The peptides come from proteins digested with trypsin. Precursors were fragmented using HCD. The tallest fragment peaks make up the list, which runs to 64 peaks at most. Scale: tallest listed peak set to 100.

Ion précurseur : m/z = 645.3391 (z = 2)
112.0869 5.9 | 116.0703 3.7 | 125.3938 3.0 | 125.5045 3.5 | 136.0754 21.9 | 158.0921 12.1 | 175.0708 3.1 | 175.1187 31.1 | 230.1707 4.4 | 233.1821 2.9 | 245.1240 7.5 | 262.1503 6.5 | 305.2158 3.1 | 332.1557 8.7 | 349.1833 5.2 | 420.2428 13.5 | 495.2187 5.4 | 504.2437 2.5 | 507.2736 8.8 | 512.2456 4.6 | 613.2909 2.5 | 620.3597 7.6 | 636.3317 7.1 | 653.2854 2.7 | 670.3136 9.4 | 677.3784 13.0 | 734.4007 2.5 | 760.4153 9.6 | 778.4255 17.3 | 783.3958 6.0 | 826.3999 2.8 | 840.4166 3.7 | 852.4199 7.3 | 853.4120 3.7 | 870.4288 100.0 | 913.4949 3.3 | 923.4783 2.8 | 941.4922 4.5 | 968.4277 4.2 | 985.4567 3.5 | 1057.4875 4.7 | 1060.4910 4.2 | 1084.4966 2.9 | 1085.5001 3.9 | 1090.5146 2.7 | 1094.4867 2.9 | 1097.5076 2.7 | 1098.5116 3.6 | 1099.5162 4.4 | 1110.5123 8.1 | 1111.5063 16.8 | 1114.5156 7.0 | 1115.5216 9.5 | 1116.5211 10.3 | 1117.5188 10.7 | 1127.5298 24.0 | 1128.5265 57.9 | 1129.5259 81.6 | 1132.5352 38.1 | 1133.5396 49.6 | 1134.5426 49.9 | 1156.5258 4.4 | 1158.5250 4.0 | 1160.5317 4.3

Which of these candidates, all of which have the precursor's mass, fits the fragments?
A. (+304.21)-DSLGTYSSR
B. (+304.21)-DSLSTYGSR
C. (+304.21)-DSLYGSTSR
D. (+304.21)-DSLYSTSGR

A, which is (+304.21)-DSLGTYSSR. b and y ions matched in the spectrum: 14 for A, 8 for B, 8 for C and 7 for D.

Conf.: very strong
Explained peaks: imm R-NH3 (112.09); imm Y (136.08); y1-NH3 (158.09); int(SS) (175.07); y1 (175.12); y2-NH3 (245.12); y2 (262.15); cleaved tag (305.22); y3-NH3 (332.16); y3 (349.18); b1 (420.24); y4-NH3 (495.22); b2 (507.27); y4 (512.25); y5 (613.29); b3 (620.36); prec-H2O 2+ (636.33); y6-NH3 (653.29); y6 (670.31); b4 (677.38); b5-H2O (760.42); b5 (778.43); y7 (783.40); y8-H2O (852.42); y8-NH3 (853.41); y8 (870.43); a6 (913.49); b6-H2O (923.48); b6 (941.49)